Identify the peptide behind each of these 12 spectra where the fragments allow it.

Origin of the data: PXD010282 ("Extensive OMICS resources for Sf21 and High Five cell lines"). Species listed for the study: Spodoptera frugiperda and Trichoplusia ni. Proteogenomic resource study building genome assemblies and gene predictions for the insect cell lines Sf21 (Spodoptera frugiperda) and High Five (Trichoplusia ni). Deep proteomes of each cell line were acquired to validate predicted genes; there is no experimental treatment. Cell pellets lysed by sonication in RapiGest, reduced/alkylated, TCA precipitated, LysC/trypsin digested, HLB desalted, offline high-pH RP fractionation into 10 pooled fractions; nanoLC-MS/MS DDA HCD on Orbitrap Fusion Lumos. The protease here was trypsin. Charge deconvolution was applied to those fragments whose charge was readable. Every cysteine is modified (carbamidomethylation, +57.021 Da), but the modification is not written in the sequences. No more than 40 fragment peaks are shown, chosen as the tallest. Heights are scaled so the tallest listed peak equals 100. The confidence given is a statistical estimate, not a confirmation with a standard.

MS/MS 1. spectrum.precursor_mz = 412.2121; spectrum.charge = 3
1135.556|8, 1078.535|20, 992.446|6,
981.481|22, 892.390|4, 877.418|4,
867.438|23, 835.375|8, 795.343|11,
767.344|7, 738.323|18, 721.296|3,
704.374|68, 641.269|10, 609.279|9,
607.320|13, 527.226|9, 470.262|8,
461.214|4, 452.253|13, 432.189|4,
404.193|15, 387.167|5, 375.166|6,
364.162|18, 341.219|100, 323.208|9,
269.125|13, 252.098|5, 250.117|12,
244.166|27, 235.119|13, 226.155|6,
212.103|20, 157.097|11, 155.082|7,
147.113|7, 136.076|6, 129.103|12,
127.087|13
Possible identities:
1. VGPNYPHEPPK, 99%
Molecular formula: C57H83N15O16 | Precursor mass error: +0.2 ppm | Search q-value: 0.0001 | Measured neutral mass: 1233.614 Da
Assigned peaks: 127.087 internal GP-CO, 129.103 a(2), 136.076 immonium Y, 147.113 y(1), 155.082 internal GP, 157.097 b(2), 212.103 internal PN, 226.155 a(3), 235.119 internal PH, 244.166 y(2), 269.125 internal GPN, 323.208 y(3)-H2O, 341.219 y(3), 364.162 internal PHE, 375.166 internal PNY, 432.189 internal GPNY, 452.253 y(4)-H2O, 461.214 internal PHEP, 470.262 y(4), 527.226 internal YPHE, 607.320 y(5), 609.279 internal PNYPH, 704.374 y(6), 738.323 internal PNYPHE, 867.438 y(7), 981.481 y(8), 1078.535 y(9), 1135.556 y(10)

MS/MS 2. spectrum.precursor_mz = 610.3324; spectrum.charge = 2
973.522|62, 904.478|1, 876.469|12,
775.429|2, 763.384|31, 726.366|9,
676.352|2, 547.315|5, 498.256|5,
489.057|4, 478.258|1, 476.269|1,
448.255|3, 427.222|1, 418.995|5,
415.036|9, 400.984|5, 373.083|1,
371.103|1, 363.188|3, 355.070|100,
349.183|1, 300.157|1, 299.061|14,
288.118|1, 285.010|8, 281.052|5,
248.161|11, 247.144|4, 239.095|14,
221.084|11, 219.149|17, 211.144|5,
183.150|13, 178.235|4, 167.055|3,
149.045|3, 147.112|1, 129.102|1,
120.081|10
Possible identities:
1. FVPLSEAIDTK, 99%
Molecular formula: C56H90N12O18 | Precursor mass error: +0.5 ppm | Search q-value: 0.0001 | Organism: Trichoplusia ni | Measured neutral mass: 1218.650 Da
Assigned peaks: 120.081 immonium F, 129.102 y(1)-H2O, 147.112 y(1), 183.150 internal PL-CO, 211.144 internal PL, 219.149 a(2), 247.144 b(2), 248.161 y(2), 288.118 internal SEA, 300.157 internal AID, 363.188 y(3), 427.222 internal PLSE, 476.269 y(4), 478.258 y(9)-H2O++, 498.256 internal PLSEA, 547.315 y(5), 676.352 y(6), 763.384 y(7), 876.469 y(8), 973.522 y(9)

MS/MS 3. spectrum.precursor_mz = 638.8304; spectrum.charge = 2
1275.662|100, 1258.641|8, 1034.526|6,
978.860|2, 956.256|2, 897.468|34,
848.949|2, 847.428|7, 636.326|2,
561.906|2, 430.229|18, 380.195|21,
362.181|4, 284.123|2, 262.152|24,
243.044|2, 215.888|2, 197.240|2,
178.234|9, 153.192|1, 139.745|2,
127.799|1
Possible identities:
1. ELHPSSPVPADK, 90%
Molecular formula: C56H89N15O19 | Precursor mass error: +0.3 ppm | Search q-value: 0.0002 | Organism: Trichoplusia ni | Measured neutral mass: 1275.646 Da
Assigned peaks: 284.123 internal PAD, 362.181 b(3)-H2O, 380.195 b(3), 430.229 y(4), 847.428 b(8), 897.468 y(9), 1034.526 y(10)

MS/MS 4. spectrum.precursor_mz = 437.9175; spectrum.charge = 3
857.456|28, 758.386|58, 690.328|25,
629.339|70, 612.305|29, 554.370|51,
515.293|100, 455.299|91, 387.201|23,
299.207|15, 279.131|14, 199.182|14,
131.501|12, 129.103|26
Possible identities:
1. KAVGVVENPDRK, 90%
Molecular formula: C56H98N18O18 | Precursor mass error: +0.0 ppm | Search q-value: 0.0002 | Measured neutral mass: 1310.731 Da
Assigned peaks: 129.103 y(1)-H2O, 299.207 b(3), 455.299 b(5), 515.293 y(4), 554.370 b(6), 612.305 y(5)-NH3, 629.339 y(5), 758.386 y(6), 857.456 y(7)

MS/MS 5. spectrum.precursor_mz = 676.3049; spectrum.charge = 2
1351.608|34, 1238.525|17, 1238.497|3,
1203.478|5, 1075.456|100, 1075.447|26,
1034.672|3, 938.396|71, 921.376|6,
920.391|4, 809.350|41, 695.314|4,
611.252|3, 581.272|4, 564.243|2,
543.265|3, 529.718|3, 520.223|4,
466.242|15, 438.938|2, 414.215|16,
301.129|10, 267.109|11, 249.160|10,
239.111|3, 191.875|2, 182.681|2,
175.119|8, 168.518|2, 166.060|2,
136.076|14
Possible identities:
1. IYHENNDYQR, 99%
Molecular formula: C58H82N18O20 | Precursor mass error: -0.0 ppm | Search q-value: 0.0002 | Organism: Trichoplusia ni | Measured neutral mass: 1350.595 Da
Assigned peaks: 136.076 immonium Y, 175.119 y(1), 249.160 a(2), 267.109 internal HE, 301.129 internal YH, 414.215 b(3), 466.242 y(3), 529.718 y(8)-NH3++, 543.265 b(4), 564.243 y(4)-NH3, 581.272 y(4), 611.252 y(9)-NH3++, 695.314 y(5), 809.350 y(6), 920.391 y(7)-H2O, 921.376 y(7)-NH3, 938.396 y(7), 1075.456 y(8), 1238.525 y(9), 1351.608 precursor

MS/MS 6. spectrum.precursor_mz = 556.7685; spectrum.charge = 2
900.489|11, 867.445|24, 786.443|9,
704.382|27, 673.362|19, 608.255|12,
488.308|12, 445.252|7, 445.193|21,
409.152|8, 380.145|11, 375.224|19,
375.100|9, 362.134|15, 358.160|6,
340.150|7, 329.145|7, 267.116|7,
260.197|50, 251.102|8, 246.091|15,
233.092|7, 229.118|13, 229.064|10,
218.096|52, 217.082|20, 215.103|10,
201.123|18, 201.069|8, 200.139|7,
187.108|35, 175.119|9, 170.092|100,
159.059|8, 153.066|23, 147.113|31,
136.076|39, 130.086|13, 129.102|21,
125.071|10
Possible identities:
1. NMYSEIDIK, 99%
Molecular formula: C48H77N11O17S | Precursor mass error: +0.4 ppm | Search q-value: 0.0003 | Measured neutral mass: 1111.522 Da
Assigned peaks: 129.102 y(1)-H2O, 130.086 y(1)-NH3, 136.076 immonium Y, 147.113 y(1), 201.123 internal ID-CO, 217.082 internal SE, 218.096 a(2), 229.064 b(2)-NH3, 229.118 internal ID, 233.092 internal YS-H2O, 246.091 b(2), 251.102 internal YS, 260.197 y(2), 340.150 internal EID-H2O, 358.160 internal EID, 362.134 internal YSE-H2O, 375.224 y(3), 380.145 internal YSE, 409.152 b(3), 445.193 internal SEID, 488.308 y(4), 704.382 y(6), 867.445 y(7)

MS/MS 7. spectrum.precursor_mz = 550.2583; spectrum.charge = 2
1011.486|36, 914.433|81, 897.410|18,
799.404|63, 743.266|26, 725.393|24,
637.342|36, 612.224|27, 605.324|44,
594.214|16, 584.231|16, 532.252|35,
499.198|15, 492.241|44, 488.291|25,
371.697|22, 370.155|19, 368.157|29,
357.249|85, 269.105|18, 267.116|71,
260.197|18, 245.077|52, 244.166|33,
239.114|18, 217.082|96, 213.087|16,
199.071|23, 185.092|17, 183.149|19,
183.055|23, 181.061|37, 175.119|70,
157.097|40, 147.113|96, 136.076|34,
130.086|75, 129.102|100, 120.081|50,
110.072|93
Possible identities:
1. DEETHMPLK, 99%
Molecular formula: C46H74N12O17S | Precursor mass error: +0.4 ppm | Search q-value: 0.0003 | Measured neutral mass: 1098.502 Da
Assigned peaks: 110.072 immonium H, 129.102 y(1)-H2O, 130.086 y(1)-NH3, 147.113 y(1), 217.082 a(2), 245.077 b(2), 260.197 y(2), 357.249 y(3), 368.157 internal ETH, 370.155 internal THM, 488.291 y(4), 499.198 internal ETHM, 584.231 a(5), 594.214 b(5)-H2O, 612.224 b(5), 743.266 b(6)

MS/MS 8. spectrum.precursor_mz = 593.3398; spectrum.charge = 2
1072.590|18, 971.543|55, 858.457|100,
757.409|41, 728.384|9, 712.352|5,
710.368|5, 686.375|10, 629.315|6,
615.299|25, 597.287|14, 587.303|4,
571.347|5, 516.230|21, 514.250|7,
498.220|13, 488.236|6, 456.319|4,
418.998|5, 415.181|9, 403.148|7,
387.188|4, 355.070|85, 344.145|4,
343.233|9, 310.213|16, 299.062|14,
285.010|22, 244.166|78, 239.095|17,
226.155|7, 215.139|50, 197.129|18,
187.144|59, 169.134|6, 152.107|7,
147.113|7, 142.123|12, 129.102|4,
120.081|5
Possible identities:
1. LTITADDLVPK, 99%
Molecular formula: C53H92N12O18 | Precursor mass error: -0.2 ppm | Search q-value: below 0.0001 | Organism: Trichoplusia ni | Measured neutral mass: 1184.665 Da
Assigned peaks: 129.102 y(1)-H2O, 147.113 y(1), 187.144 a(2), 197.129 b(2)-H2O, 215.139 b(2), 226.155 y(2)-H2O, 244.166 y(2), 310.213 b(3)-H2O, 343.233 y(3), 344.145 internal DDL, 403.148 internal TADD, 415.181 internal ADDL, 456.319 y(4), 571.347 y(5), 686.375 y(6), 712.352 b(7)-H2O, 757.409 y(7), 858.457 y(8), 971.543 y(9), 1072.590 y(10)

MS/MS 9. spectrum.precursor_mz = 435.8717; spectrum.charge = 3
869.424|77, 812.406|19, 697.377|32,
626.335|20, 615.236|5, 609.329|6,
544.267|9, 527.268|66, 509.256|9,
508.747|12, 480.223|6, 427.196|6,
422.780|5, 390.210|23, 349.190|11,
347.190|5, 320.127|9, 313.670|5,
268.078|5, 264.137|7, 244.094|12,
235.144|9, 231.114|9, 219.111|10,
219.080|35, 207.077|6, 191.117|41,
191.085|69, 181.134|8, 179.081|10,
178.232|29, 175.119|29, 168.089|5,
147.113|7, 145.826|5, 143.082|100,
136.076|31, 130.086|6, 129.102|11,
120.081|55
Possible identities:
1. SMAFGDAVHTNR, 99%
Molecular formula: C54H84N18O18S | Precursor mass error: +0.1 ppm | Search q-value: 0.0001 | Organism: Trichoplusia ni | Measured neutral mass: 1304.593 Da
Assigned peaks: 120.081 immonium F, 175.119 y(1), 191.085 a(2), 191.117 internal AF-CO, 219.080 b(2), 219.111 internal AF, 244.094 internal GDA, 264.137 y(4)++, 313.670 y(5)++, 320.127 internal FGD, 349.190 y(6)++, 390.210 y(3), 508.747 y(9)++, 509.256 y(4)-H2O, 527.268 y(4), 544.267 y(10)++, 626.335 y(5), 697.377 y(6), 812.406 y(7), 869.424 y(8)

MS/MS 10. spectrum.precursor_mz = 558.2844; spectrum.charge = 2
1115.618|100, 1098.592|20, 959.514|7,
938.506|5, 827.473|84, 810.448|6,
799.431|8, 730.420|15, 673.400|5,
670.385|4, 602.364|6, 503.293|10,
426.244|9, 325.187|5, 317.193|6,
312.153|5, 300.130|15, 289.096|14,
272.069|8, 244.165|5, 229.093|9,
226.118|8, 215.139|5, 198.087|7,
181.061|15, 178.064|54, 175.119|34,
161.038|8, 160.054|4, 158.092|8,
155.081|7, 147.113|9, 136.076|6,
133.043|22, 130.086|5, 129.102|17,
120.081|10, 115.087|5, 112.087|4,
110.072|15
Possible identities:
1. CQPGAVTLNR, 99%
Molecular formula: C45H78N16O15S | Precursor mass error: -1.0 ppm | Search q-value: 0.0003 | Measured neutral mass: 1114.554 Da
Assigned peaks: 112.087 immonium R-NH3, 133.043 a(1), 158.092 y(1)-NH3, 175.119 y(1), 226.118 internal PGA, 272.069 b(2)-NH3, 289.096 b(2), 325.187 internal PGAV, 503.293 y(4), 602.364 y(5), 673.400 y(6), 730.420 y(7), 810.448 y(8)-NH3, 827.473 y(8), 938.506 y(9)-NH3

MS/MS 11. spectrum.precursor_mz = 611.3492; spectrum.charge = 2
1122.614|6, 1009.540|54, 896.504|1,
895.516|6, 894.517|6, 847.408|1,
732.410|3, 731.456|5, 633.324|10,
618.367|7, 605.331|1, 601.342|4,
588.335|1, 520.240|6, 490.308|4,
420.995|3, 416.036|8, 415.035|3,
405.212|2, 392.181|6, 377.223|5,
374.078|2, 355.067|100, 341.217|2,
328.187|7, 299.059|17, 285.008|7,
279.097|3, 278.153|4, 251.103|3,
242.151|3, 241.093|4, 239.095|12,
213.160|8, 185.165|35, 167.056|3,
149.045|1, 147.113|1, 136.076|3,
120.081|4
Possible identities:
1. VIDYIQLVMK, 65%
2. VLDYIQLVMK, 35%
I/L variants: identical fragment masses.
Measured neutral mass: 1220.684 Da
Assigned peaks for the leading candidate: 136.076 immonium Y, 147.113 y(1), 185.165 a(2), 213.160 b(2), 242.151 internal IQ, 251.103 internal DY-CO, 278.153 y(2), 279.097 internal DY, 328.187 b(3), 341.217 internal QLV, 377.223 y(3), 392.181 internal IDY, 405.212 internal YIQ, 490.308 y(4), 520.240 internal DYIQ, 601.342 y(5)-NH3, 618.367 y(5), 731.456 y(6), 894.517 y(7), 895.516 y(7) isotope, 1009.540 y(8), 1122.614 y(9)

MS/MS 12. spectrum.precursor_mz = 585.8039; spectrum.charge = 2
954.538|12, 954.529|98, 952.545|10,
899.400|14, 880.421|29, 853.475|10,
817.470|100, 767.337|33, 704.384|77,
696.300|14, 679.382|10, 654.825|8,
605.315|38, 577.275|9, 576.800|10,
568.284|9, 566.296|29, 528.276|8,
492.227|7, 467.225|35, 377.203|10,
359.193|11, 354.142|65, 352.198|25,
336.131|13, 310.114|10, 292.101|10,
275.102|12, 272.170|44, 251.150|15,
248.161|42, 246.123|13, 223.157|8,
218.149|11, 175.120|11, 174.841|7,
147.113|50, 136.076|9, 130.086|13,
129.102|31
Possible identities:
1. DTHLVLDETK, 99%
Molecular formula: C50H83N13O19 | Precursor mass error: +0.4 ppm | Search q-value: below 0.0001 | Measured neutral mass: 1169.593 Da
Assigned peaks: 129.102 y(1)-H2O, 130.086 y(1)-NH3, 147.113 y(1), 223.157 internal HL-CO, 248.161 y(2), 251.150 internal HL, 336.131 b(3)-H2O, 352.198 internal THL, 354.142 b(3), 359.193 y(3)-H2O, 377.203 y(3), 467.225 b(4), 492.227 y(4), 566.296 b(5), 576.800 precursor-H2O++, 605.315 y(5), 679.382 b(6), 704.384 y(6), 817.470 y(7), 954.529 y(8)